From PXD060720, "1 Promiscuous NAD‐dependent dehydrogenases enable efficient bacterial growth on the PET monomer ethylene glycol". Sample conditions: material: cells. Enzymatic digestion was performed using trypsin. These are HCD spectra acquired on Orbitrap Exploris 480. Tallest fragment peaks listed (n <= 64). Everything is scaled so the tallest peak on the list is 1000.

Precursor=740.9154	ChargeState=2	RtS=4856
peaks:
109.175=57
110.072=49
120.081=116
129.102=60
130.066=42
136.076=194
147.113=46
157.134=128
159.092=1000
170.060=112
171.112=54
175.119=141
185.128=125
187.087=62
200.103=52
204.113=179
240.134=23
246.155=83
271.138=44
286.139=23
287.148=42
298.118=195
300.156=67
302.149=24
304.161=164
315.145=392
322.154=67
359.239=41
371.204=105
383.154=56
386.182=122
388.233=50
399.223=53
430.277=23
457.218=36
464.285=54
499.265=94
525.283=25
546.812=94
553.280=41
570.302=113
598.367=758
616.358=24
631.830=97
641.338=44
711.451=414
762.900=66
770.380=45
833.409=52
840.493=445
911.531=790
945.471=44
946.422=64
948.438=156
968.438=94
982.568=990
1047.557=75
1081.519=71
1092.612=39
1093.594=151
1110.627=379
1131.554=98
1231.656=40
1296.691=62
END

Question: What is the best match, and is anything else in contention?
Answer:
#1 ALWQAAELPAAIAR	0.99

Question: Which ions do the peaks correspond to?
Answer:
* 175.119 = y1
* 246.155 = y2
* 359.239 = y3
* 430.277 = y4
* 598.367 = y6
* 711.451 = y7
* 840.493 = y8
* 911.531 = y9
* 982.568 = y10
* 1110.627 = y11
* 185.128 = b2
* 371.204 = b3
* 499.265 = b4
* 570.302 = b5
* 641.338 = b6
* 770.380 = b7
* 1092.612 = y11-H2O
* 1093.594 = y11-NH3
* 546.812 = y11-H2O²⁺
* 553.280 = b5-NH3
* 157.134 = a2
* 200.103 = int. QA
* 240.134 = int. PAA
* 271.138 = int. QAA
* 287.148 = int. WQ-CO
* 315.145 = int. WQ
* 386.182 = int. WQA
* 457.218 = int. WQAA
* 159.092 = immonium W

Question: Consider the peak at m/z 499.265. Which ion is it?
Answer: mz=499.265; ion=b4; description=the first 4 residues (ALWQ), charge 1+

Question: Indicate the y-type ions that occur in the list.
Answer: y1, y2, y3, y4, y6, y7, y8, y9, y10 and y11.

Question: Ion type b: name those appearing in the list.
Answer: b2, b3, b4, b5, b6 and b7.

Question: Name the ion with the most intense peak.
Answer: Identity of m/z 159.092: immonium W - the immonium ion of tryptophan.